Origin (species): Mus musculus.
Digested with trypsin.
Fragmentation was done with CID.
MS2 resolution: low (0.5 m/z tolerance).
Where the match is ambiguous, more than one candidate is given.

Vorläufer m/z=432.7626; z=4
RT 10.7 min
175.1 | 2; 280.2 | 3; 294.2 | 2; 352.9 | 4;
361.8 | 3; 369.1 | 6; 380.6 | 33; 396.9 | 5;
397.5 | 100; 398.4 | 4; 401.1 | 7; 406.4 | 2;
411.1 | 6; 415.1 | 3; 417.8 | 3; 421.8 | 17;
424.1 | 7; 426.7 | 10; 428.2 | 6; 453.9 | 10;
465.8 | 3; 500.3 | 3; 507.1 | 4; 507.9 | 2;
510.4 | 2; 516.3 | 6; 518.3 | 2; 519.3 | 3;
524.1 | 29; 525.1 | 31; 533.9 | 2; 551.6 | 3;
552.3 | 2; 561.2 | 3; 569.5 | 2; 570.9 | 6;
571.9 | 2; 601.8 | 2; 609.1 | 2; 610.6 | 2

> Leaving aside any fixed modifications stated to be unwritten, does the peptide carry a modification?
Yes. Reportable: a TMT 6/10/11-plex tag on the N-terminus and a TMT 6/10/11-plex tag on K1.

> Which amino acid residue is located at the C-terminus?
Arginine, written R.

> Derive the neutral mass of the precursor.
1727.021 Da, obtained as 4 × (m/z − 1.00728).

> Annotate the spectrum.
y1 at 175.1, y3 at 369.1, b9+++ at 453.9, b6++ at 516.3, y4 at 525.1

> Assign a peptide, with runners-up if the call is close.
1. [+229.1629]-K[+229.1629]QGGTTATRPPR: secure